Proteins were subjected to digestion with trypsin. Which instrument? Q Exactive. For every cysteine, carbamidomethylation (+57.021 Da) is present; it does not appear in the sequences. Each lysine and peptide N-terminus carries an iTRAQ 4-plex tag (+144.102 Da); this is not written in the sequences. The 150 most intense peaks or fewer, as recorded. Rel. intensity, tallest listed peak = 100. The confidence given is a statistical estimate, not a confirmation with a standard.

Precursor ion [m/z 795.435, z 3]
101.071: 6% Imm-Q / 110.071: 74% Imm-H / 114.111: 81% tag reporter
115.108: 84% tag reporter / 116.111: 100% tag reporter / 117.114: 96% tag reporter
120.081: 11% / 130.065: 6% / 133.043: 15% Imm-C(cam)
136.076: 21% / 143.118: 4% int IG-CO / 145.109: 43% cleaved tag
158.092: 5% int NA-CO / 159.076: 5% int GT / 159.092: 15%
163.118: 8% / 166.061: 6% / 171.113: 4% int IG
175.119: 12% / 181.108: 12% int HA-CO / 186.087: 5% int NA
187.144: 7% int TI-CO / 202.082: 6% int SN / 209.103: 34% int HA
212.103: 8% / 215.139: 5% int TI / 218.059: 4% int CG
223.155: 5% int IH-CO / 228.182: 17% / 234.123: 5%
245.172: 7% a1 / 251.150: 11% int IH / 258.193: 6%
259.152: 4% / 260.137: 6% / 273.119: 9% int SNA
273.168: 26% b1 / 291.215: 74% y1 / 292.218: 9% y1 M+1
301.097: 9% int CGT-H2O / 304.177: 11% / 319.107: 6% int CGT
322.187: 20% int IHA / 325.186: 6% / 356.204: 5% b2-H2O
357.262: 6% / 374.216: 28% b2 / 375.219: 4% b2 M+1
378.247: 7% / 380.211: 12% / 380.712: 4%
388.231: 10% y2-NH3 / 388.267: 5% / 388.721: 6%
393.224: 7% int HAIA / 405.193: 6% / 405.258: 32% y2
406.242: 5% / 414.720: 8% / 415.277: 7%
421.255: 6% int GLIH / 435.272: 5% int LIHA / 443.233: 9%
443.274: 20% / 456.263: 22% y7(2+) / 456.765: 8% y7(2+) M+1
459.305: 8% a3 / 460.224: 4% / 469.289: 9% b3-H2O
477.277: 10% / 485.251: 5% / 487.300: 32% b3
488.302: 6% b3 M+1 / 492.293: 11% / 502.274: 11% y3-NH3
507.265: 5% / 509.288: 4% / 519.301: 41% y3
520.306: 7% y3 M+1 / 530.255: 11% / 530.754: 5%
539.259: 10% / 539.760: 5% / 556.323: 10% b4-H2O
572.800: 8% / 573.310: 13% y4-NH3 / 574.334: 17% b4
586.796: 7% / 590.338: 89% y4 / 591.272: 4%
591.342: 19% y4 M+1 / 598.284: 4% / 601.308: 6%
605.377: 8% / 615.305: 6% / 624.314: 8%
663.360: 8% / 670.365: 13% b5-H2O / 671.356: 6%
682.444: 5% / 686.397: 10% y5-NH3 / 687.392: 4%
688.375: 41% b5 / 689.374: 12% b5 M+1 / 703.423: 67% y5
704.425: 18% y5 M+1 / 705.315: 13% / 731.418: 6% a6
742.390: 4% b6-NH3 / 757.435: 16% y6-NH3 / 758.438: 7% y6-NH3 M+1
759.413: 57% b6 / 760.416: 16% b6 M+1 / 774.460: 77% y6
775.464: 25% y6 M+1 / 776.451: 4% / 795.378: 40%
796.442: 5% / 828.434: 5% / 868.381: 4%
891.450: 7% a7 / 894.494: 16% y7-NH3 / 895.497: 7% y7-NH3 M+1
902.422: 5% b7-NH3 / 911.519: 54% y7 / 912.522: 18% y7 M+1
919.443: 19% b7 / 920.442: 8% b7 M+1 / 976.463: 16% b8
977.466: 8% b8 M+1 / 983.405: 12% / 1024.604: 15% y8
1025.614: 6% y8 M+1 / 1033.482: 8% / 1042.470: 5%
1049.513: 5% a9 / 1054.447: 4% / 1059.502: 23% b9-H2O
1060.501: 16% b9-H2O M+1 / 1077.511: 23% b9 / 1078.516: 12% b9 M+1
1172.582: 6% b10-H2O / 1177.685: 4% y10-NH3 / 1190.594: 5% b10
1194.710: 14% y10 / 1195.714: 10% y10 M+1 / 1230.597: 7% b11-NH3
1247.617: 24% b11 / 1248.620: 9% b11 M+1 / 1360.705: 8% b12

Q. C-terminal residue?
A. That is lysine (K).

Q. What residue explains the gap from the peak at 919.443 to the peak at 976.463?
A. Between the peaks lies a gap of 57.020, matching glycine (G), for which the residue mass is 57.021.

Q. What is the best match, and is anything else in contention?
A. QTISNACGTIGLIHAIANNK
Chance of being right: 99%

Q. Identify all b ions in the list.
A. b1, b2, b3, b4, b5, b6, b7, b8, b9, b10, b11 and b12.

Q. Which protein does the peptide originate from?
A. Ubiquitin carboxyl-terminal hydrolase isozyme L3 (Uchl3, Q9JKB1), residues 89 to 108.

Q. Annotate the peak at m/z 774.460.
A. Identity of m/z 774.460: y6 - the last 6 residues (AIANNK), charge 1+.

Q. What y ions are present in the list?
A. y1, y2, y3, y4, y5, y6, y7, y8 and y10.